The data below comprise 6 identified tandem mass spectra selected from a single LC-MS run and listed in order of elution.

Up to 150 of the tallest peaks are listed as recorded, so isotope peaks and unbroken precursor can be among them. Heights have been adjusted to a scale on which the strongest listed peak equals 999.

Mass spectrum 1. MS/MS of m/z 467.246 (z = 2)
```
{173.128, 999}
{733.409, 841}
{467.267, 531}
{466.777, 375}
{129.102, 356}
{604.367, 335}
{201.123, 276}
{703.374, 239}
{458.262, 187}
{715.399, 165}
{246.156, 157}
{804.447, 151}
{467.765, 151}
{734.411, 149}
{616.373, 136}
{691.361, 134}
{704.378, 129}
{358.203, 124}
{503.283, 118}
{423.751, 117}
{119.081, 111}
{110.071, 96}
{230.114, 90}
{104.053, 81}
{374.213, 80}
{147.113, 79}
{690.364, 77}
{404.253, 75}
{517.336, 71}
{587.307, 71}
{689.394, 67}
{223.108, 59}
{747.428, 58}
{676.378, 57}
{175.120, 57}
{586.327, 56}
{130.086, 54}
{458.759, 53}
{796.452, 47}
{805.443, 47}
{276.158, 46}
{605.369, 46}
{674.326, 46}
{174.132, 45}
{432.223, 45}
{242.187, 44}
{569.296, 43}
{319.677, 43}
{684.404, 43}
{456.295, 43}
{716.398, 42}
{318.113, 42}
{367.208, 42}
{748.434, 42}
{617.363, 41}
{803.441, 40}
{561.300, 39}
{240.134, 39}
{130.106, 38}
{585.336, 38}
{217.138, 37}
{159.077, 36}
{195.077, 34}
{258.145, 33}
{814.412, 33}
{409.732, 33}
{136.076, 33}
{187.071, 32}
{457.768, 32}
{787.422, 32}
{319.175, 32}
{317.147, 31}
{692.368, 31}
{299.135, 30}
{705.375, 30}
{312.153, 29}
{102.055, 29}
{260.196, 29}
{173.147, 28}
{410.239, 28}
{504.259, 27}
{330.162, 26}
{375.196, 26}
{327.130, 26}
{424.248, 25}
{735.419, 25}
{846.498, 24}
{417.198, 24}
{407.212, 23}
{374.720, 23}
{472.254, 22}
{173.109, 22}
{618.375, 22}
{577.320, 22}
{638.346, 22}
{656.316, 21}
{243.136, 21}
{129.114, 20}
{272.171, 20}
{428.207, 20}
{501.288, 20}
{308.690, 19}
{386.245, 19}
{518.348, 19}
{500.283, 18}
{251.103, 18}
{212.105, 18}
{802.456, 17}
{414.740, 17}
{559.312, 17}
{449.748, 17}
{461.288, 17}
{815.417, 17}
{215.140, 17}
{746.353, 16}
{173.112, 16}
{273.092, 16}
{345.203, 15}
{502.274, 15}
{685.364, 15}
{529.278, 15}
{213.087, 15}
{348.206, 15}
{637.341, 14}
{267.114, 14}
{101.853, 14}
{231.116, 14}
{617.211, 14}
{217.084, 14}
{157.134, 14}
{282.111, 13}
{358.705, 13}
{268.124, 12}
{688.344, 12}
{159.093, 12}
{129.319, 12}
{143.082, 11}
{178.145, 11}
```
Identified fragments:
  246.16 y2
  616.37 y5
  104.05 immonium M
  374.21 y6^2
  747.43 y6
  175.12 y1
  318.11 b3
  748.43 y6 iso1
  159.08 a2
  409.73 y7^2
  187.07 b2
  102.06 immonium E
  375.20 y3
  129.11 immonium R
  308.69 y5^2
  688.34 b6
Candidates: {"DAMLKEAR": "90%"}
Apparently also in the isolation window: SLESLKEK, 2+, precursor 467.27. Ions: y1 147.11, b2 201.12, y2 276.16, y3 404.25, b4 417.20, y4 517.34, y5 604.37, y6 733.41, b7 787.42, y7 846.50

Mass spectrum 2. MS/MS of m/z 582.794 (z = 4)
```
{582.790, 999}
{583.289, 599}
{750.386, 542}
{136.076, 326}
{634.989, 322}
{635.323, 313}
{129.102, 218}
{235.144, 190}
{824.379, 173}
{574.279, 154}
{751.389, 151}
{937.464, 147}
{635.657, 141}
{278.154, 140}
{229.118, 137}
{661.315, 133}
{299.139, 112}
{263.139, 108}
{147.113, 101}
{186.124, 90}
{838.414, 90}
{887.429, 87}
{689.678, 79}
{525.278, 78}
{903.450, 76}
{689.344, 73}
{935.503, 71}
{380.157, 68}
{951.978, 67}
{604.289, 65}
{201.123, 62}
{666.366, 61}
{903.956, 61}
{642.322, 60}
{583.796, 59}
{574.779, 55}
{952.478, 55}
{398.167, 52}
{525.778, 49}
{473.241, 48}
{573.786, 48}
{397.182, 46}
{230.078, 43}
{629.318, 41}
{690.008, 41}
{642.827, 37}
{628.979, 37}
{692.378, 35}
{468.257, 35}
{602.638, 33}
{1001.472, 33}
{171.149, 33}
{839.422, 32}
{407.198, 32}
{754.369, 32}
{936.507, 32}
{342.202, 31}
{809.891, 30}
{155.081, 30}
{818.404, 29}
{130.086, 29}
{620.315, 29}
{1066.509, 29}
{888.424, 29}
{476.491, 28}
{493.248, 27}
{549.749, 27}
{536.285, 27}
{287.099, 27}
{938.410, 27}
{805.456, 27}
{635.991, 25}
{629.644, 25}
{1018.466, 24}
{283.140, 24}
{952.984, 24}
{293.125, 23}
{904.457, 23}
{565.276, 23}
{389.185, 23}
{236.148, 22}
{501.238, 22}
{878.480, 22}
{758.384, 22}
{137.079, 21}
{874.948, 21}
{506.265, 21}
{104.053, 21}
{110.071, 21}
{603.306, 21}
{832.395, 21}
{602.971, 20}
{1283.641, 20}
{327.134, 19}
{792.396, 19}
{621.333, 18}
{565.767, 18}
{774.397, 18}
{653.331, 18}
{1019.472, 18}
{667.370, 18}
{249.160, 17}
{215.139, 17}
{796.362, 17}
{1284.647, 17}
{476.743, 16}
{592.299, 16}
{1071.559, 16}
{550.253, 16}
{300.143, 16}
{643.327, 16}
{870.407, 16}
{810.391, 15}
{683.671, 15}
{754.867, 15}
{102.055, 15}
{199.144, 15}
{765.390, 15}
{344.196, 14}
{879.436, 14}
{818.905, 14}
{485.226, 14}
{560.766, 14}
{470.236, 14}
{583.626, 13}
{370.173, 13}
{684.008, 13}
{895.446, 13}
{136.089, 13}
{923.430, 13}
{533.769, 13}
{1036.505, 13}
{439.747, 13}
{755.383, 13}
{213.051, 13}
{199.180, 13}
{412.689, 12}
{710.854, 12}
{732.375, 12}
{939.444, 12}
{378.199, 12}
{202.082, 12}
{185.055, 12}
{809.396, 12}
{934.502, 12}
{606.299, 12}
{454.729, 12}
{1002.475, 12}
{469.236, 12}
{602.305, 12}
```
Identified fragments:
  582.79 p^4
  136.08 immonium Y
  634.99 y17^3
  635.32 y17^3 iso1
  129.10 y1-H2O
  235.14 a2
  635.66 y17^3 iso2
  278.15 y2
  263.14 b2
  147.11 y1
  689.68 y18^3 iso1
  903.45 y16^2
  689.34 y18^3
  951.98 y17^2
  903.96 y16^2 iso1
  642.32 y11^2
  952.48 y17^2 iso1
  690.01 y18^3 iso2
  642.83 y11^2 iso1
  692.38 y6
  602.64 y16^3
  754.37 y13^2
  809.89 b14-H2O^2
  818.40 y14^2
  130.09 y1-NH3
  620.32 int(PGLQSH)
  476.49 y17^4
  493.25 y4
  536.29 y9^2
  805.46 y7
  635.99 y17^3 iso3
  952.98 y17^2 iso2
  904.46 y16^2 iso2
  389.19 y3-NH3
  236.15 a2 iso1
  137.08 immonium Y iso1
  874.95 y15^2
  104.05 immonium M
  110.07 immonium H
  603.31 y16^3 iso2
  602.97 y16^3 iso1
  1283.64 y11
  621.33 y5
  1284.65 y11 iso1
  476.74 y17^4 iso1
  1071.56 y9
  643.33 y11^2 iso2
  810.39 b14-H2O^2 iso1
  754.87 y13^2 iso1
  102.06 immonium E
  818.91 y14^2 iso1
  710.85 y12^2
  809.40 y14-H2O^2
  934.50 y8
Candidates: {"VYYPGLQSHPDHELAKSQMK": "99%"}
Apparently also in the isolation window: DNGKPFVEMK, 2+, precursor 582.79. Ions: b2 230.08, b3 287.10, y3 407.20, y4 506.27, y5 653.33, y6 750.39, b7 758.38, y7 878.48, b8 887.43, y8 935.50, b9 1018.47

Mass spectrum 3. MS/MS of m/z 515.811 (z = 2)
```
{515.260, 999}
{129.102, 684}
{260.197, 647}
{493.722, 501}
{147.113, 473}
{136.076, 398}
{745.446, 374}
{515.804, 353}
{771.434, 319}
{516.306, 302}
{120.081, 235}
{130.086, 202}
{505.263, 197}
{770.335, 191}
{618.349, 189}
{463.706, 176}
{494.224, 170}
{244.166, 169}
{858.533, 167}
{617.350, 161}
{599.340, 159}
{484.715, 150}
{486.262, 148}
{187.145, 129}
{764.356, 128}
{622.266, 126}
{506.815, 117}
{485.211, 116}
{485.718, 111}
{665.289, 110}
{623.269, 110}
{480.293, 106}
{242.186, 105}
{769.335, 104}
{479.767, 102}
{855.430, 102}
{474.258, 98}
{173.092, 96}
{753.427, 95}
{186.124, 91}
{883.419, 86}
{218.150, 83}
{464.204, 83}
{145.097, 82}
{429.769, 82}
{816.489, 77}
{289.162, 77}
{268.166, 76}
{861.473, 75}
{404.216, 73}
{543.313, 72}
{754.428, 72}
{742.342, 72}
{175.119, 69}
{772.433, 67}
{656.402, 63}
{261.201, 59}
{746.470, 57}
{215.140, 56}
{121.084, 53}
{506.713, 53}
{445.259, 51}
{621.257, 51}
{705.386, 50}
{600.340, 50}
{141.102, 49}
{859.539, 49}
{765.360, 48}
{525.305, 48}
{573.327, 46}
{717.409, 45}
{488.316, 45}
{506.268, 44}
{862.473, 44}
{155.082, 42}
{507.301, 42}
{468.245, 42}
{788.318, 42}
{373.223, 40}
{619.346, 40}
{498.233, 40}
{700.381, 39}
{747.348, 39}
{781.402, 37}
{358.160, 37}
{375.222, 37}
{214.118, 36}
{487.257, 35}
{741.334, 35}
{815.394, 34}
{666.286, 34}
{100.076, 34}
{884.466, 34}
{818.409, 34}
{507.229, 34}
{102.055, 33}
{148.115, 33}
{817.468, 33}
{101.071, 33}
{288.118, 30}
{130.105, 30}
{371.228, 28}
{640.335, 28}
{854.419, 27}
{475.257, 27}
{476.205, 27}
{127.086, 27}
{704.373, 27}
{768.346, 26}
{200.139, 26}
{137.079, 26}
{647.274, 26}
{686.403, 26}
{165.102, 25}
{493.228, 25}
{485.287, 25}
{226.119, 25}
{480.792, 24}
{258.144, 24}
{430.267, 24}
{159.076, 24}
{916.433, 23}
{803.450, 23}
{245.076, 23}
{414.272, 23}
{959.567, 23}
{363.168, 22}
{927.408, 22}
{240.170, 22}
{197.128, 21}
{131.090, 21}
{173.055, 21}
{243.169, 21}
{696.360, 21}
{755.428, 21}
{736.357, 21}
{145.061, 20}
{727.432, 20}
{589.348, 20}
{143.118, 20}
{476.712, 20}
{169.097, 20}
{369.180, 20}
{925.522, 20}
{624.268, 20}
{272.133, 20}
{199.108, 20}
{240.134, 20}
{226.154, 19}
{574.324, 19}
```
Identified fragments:
  129.10 y1-H2O
  260.20 y2
  147.11 y1
  745.45 y6
  130.09 y1-NH3
  858.53 y7
  617.35 y5
  599.34 y5-H2O
  480.29 y8^2
  242.19 y2-H2O
  173.09 b2
  145.10 a2
  429.77 y7^2
  268.17 b3-H2O
  543.31 b5
  656.40 b6
  261.20 y2 iso1
  600.34 y5-H2O iso1
  859.54 y7 iso1
  525.31 b5-H2O
  155.08 b2-H2O
  507.30 p-NH3^2
  373.22 y6^2
  358.16 int(ELD)
  375.22 y3
  102.06 immonium E
  148.12 y1 iso1
  130.11 y1-H2O iso1
  371.23 int(IKE)
  480.79 y8^2 iso1
  430.27 y7^2 iso1
  414.27 b4
  131.09 y1-NH3 iso1
  243.17 y2-NH3
  727.43 y6-H2O
Candidates: {"ATIKELDLK": "99%"}

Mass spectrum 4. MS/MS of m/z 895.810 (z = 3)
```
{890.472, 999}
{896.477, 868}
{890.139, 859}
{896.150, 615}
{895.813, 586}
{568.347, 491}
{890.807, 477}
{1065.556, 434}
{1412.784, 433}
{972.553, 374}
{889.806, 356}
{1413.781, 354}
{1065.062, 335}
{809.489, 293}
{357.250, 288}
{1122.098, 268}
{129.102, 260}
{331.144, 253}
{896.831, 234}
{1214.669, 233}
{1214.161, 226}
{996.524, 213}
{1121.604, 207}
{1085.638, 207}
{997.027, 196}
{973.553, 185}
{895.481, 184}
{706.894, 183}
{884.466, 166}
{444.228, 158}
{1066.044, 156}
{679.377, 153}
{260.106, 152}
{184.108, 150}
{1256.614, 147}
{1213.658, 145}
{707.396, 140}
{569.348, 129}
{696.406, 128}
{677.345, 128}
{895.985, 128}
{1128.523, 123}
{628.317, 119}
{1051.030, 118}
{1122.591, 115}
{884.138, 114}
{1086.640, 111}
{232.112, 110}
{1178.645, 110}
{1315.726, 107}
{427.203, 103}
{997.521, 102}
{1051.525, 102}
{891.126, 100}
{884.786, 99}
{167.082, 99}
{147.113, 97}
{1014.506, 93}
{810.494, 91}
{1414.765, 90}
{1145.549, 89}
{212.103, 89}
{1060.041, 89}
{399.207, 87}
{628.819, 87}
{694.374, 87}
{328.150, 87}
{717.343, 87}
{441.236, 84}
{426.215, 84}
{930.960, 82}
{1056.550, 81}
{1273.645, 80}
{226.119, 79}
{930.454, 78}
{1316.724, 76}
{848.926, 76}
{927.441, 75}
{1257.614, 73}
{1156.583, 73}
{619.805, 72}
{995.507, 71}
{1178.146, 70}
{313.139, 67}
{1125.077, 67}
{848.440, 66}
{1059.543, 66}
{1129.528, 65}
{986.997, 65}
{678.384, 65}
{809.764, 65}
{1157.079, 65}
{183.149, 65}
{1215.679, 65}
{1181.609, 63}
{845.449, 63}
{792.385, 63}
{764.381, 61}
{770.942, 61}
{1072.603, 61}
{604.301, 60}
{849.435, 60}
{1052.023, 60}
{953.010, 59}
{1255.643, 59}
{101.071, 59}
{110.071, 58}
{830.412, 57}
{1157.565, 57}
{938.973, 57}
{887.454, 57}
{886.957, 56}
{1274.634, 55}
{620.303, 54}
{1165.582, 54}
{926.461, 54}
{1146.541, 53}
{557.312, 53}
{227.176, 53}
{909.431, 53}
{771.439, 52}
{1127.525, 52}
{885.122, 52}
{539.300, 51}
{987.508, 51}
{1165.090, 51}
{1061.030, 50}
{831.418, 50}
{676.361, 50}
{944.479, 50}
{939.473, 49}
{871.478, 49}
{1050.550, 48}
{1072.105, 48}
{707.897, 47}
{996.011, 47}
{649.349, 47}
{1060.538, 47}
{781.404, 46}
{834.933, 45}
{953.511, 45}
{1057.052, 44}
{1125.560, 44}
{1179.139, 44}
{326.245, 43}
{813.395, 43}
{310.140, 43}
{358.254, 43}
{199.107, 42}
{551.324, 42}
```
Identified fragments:
  890.47 p-NH3^3 iso1
  896.48 p^3 iso2
  890.14 p-NH3^3
  896.15 p^3 iso1
  895.81 p^3
  568.35 y5
  890.81 p-NH3^3 iso2
  1065.56 y18^2 iso1
  1412.78 y12
  972.55 y8
  889.81 p-H2O^3
  1413.78 y12 iso1
  1065.06 y18^2
  809.49 y7
  357.25 y3
  1122.10 y19^2 iso1
  129.10 y1-H2O
  331.14 b3
  1214.67 y21^2 iso2
  1214.16 y21^2 iso1
  996.52 y17^2
  1121.60 y19^2
  1085.64 y9
  997.03 y17^2 iso1
  973.55 y8 iso1
  706.89 y12^2
  444.23 b4
  679.38 y6-NH3
  260.11 b2
  184.11 int(PN-CO)
  1256.61 b11-NH3
  1213.66 y21^2
  707.40 y12^2 iso1
  569.35 y5 iso1
  696.41 y6
  677.35 b6-NH3
  1128.52 b10-NH3
  628.32 b11-H2O^2
  1051.03 b18-NH3^2
  1122.59 y19^2 iso2
  1086.64 y9 iso1
  232.11 a2
  1178.65 y20^2 iso1
  1315.73 y11
  427.20 b4-NH3
  997.52 y17^2 iso2
  1051.53 b18-NH3^2 iso1
  147.11 y1
  810.49 y7 iso1
  1145.55 b10
  212.10 int(PN)
  1060.04 b18^2 iso1
  628.82 b11-H2O^2 iso1
  694.37 b6
  328.15 int(PTE)
  441.24 int(PTEL)
  426.22 b4-H2O
  930.96 b16-NH3^2 iso1
  1056.55 y18-NH3^2
  1273.65 b11
  226.12 int(QP)
  930.45 b16-NH3^2
  1316.72 y11 iso1
  848.93 b15-NH3^2
  927.44 b8-NH3
  1257.61 b11-NH3 iso1
  1156.58 b20-NH3^2
  995.51 b17^2
  1178.15 y20^2
  848.44 b15-H2O^2
  1059.54 b18^2
  1129.53 b10-NH3 iso1
  987.00 b17-NH3^2
  1157.08 b20-NH3^2 iso1
  792.39 b14-NH3^2
  764.38 b7-NH3
  770.94 y13^2
  604.30 int(PTELY)
  849.44 b15-NH3^2 iso1
  1052.02 b18-NH3^2 iso2
  953.01 y16^2
  101.07 a1
  110.07 immonium H
  938.97 b16^2
  1165.58 b20^2 iso1
  926.46 b8-H2O
  557.31 b5
  227.18 int(IL)
  771.44 y13^2 iso1
  1127.53 b10-H2O
  539.30 b5-H2O
  1165.09 b20^2
  676.36 b6-H2O
  939.47 b16^2 iso1
  871.48 y15^2
  707.90 y12^2 iso2
  996.01 b17^2 iso1
  1060.54 b18^2 iso2
  781.40 b7
  953.51 y16^2 iso1
  1057.05 y18-NH3^2 iso1
  1179.14 y20^2 iso2
  310.14 int(PTE-H2O)
  358.25 y3 iso1
  199.11 int(PT)
  551.32 y5-NH3
Candidates: {"QMAILHSYSNKPTELYIQPNPIK": "99%"}

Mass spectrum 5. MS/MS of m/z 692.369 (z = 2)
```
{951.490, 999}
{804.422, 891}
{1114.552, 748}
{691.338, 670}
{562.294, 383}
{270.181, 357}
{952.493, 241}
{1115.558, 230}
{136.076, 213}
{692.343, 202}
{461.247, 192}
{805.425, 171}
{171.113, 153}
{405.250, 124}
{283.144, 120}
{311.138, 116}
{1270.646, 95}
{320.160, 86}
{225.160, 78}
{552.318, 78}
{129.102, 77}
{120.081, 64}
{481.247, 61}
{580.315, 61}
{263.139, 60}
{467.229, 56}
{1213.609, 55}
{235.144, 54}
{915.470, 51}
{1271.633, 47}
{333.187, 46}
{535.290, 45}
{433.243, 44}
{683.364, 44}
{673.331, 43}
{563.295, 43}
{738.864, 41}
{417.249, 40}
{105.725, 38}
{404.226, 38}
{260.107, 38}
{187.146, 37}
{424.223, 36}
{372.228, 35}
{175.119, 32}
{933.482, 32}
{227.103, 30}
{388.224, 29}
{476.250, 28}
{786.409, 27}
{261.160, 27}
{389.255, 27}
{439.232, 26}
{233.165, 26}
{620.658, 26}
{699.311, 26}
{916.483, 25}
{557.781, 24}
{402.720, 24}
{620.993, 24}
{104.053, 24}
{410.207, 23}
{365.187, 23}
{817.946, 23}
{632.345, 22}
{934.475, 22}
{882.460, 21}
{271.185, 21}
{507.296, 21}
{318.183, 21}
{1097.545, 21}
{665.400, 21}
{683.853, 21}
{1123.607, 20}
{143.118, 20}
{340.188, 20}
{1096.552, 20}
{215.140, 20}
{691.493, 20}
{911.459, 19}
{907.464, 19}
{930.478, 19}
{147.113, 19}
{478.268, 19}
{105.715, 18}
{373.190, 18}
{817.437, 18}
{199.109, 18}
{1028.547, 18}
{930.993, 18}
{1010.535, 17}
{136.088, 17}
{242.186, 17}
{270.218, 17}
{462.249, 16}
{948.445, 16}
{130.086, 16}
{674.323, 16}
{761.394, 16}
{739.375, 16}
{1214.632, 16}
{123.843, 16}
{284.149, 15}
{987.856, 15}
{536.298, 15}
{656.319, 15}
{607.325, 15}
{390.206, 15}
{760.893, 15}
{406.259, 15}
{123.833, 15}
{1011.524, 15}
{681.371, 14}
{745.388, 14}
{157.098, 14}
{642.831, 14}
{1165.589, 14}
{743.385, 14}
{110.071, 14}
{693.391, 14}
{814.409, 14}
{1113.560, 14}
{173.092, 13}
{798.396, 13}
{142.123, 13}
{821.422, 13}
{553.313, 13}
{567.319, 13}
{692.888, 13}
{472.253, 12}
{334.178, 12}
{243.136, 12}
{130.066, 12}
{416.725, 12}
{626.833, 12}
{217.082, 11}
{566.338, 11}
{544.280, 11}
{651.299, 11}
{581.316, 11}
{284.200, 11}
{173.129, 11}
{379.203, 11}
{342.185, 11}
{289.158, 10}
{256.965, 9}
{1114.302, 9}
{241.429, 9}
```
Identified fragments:
  951.49 y9
  804.42 y8
  1114.55 y10
  562.29 y6
  270.18 b3
  952.49 y9 iso1
  1115.56 y10 iso1
  136.08 immonium Y
  461.25 y5
  805.43 y8 iso1
  171.11 b2
  405.25 a4
  283.14 int(YF-CO)
  311.14 int(YF)
  1270.65 y12
  320.16 int(GVY)
  552.32 a5
  129.10 int(GV-CO)
  120.08 immonium F
  580.32 b5
  263.14 int(VY)
  467.23 int(GVYF)
  235.14 int(VY-CO)
  333.19 y3
  433.24 b4
  683.36 p-H2O^2
  673.33 y7-H2O
  563.30 y6 iso1
  404.23 y4
  424.22 int(YFL)
  175.12 y1
  933.48 y9-H2O
  476.25 y9^2
  786.41 y8-H2O
  261.16 int(FL)
  233.17 int(FL-CO)
  557.78 y10^2
  410.21 int(VYF)
  271.19 b3 iso1
  1097.55 y10-H2O iso1
  683.85 p-NH3^2
  143.12 a2
  1096.55 y10-H2O
  215.14 int(LE-CO)
  242.19 a3
  462.25 y5 iso1
  284.15 int(YF-CO) iso1
  390.21 int(FLE)
  157.10 int(GV)
  243.14 int(LE)
  544.28 y6-H2O
  581.32 b5 iso1
Candidates: {"LGVYFLETGAGTR": "99%"}

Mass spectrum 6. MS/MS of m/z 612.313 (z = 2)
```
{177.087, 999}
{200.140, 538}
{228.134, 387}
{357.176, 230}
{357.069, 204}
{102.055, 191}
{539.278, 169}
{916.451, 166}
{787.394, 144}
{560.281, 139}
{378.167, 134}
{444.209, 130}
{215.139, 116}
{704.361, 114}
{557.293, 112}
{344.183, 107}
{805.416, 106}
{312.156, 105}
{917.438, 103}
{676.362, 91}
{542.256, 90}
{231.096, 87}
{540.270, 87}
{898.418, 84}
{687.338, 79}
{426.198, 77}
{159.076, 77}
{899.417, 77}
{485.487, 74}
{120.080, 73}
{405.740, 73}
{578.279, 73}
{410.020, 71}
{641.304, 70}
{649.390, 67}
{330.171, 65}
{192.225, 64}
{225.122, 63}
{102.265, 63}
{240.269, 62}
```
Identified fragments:
  177.09 y2
  200.14 a2
  228.13 b2
  357.18 b3
  102.06 immonium E
  539.28 b5-H2O
  787.39 b7-H2O
  378.17 int(FTE)
  444.21 b4
  215.14 int(IT)
  704.36 b6
  557.29 b5
  344.18 int(TEI)
  805.42 b7
  676.36 a6
  231.10 int(TE)
  540.27 b5-NH3
  687.34 b6-NH3
  426.20 b4-H2O
  159.08 y2-H2O
  120.08 immonium F
Candidates: {"NLESLFTEITG": "99%"}

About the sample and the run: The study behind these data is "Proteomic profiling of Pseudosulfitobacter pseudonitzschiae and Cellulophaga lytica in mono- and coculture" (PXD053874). Species in the dataset: Cellulophaga lytica and Pseudosulfitobacter pseudonitzschiae. The sample: material: cells from agar colonies; medium: RMAR agar (1.2% agar). Enzyme: trypsin. Instrument: Orbitrap Exploris 480, HCD.